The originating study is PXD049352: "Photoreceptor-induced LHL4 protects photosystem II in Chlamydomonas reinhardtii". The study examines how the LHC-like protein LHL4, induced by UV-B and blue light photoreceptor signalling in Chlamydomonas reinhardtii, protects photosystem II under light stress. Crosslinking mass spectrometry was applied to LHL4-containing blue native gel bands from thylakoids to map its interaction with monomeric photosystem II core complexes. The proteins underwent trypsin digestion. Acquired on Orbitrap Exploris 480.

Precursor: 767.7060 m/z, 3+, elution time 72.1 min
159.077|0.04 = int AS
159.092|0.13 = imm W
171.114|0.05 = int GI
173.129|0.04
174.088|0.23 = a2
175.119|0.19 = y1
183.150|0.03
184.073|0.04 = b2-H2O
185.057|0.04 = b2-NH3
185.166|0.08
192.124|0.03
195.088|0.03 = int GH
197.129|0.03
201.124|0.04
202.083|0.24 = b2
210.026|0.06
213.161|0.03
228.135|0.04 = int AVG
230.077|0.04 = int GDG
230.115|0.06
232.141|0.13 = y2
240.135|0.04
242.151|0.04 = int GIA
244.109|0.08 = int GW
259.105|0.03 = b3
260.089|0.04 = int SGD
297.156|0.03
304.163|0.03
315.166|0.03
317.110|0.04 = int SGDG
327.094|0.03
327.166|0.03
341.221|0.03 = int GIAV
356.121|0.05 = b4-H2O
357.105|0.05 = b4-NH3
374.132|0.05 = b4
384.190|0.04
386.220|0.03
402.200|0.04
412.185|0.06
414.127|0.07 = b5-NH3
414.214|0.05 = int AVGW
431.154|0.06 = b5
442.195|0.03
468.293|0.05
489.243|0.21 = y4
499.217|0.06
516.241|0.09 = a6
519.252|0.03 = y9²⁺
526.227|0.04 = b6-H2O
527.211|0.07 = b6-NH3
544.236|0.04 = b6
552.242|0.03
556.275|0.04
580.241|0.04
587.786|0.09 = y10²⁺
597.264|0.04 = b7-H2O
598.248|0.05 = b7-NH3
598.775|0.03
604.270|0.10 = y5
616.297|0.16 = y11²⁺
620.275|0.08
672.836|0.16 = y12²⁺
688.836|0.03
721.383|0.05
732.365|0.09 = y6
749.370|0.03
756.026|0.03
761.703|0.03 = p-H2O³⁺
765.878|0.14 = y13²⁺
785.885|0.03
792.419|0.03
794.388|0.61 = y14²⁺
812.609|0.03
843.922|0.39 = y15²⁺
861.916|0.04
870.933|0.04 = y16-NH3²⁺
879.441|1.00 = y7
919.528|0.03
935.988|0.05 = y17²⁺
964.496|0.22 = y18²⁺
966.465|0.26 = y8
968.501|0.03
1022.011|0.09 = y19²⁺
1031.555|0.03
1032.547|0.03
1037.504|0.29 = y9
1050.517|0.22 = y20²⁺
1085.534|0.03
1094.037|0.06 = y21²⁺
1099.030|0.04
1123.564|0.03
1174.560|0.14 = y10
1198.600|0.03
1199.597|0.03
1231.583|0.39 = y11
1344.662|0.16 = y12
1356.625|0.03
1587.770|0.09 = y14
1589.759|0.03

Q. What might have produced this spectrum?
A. NSGDGIAVGWLGHASFKDQEGR
How sure: very strong
Other candidates: none

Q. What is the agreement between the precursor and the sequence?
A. That is an error of +1.2 ppm, since the calculated m/z is 767.7051.

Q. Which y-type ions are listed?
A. y1, y2, y4, y5, y6, y7, y8, y9, y10, y11, y12, y13, y14, y15, y17, y18, y19, y20 and y21.

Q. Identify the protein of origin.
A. Photosystem II CP47 reaction center protein (psbB, P37255), residues 331 to 352.

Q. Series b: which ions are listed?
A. b2, b3, b4, b5 and b6.